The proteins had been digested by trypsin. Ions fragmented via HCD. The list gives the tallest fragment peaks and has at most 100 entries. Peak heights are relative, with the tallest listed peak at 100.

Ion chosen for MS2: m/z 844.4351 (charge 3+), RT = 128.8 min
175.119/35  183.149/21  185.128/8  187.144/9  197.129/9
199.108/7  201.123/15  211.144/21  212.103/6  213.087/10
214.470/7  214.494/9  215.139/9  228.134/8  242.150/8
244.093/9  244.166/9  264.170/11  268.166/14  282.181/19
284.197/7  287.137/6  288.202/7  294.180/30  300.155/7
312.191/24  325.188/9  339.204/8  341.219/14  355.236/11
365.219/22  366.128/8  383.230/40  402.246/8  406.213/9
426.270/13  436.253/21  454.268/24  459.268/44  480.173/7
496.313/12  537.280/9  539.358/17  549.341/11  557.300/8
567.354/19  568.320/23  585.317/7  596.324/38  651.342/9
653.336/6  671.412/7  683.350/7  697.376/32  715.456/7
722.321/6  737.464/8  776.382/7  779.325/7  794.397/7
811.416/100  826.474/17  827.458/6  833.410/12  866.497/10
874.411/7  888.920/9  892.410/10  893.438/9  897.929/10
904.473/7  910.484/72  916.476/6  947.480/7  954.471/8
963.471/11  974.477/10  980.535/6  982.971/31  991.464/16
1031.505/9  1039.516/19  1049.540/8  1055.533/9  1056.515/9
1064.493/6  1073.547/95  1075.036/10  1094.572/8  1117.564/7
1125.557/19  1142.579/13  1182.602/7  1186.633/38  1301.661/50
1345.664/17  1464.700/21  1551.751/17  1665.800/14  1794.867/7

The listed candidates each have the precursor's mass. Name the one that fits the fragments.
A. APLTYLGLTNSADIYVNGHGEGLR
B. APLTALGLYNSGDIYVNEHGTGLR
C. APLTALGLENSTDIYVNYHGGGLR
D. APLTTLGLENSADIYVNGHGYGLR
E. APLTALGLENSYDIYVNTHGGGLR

The answer is E.

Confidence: confident, 99%
Peak assignments: 175.119 [y(1)]; 288.202 [y(2)]; 402.246 [y(4)]; 459.268 [y(5)]; 596.324 [y(6)]; 697.376 [y(7)]; 811.416 [y(8)]; 406.213 [y(8)^2]; 910.484 [y(9)]; 1073.547 [y(10)]; 537.280 [y(10)^2]; 1186.633 [y(11)]; 1301.661 [y(12)]; 651.342 [y(12)^2]; 1464.700 [y(13)]; 1551.751 [y(14)]; 776.382 [y(14)^2]; 1665.800 [y(15)]; 833.410 [y(15)^2]; 1794.867 [y(16)]; 897.929 [y(16)^2]; 954.471 [y(17)^2]; 982.971 [y(18)^2]; 1039.516 [y(19)^2]; 1075.036 [y(20)^2]; 1125.557 [y(21)^2]; 282.181 [b(3)]; 383.230 [b(4)]; 454.268 [b(5)]; 567.354 [b(6)]; 737.464 [b(8)]; 866.497 [b(9)]; 980.535 [b(10)]; 1345.664 [b(13)]; 794.397 [y(8)-NH3]; 1055.533 [y(10)-H2O]; 1056.515 [y(10)-NH3]; 585.317 [y(11)-NH3^2]; 888.920 [y(16)-H2O^2]; 974.477 [y(18)-NH3^2]; 264.170 [b(3)-H2O]; 365.219 [b(4)-H2O]; 436.253 [b(5)-H2O]; 549.341 [b(6)-H2O]; 355.236 [a(4)]; 426.270 [a(5)]; 539.358 [a(6)]; 183.149 [int PL-CO]; 185.128 [int AL]; 187.144 [int LT-CO]; 197.129 [int LT-H2O]; 211.144 [int PL]; 215.139 [int LT]; 228.134 [int GGL]; 242.150 [int ALG]; 244.093 [int EN]; 284.197 [int LGL]; 294.180 [int PLT-H2O]; 300.155 [int GLE]; 312.191 [int PLT]; 366.128 [int SYD]; 480.173 [int NSYD]; 496.313 [int PLTAL]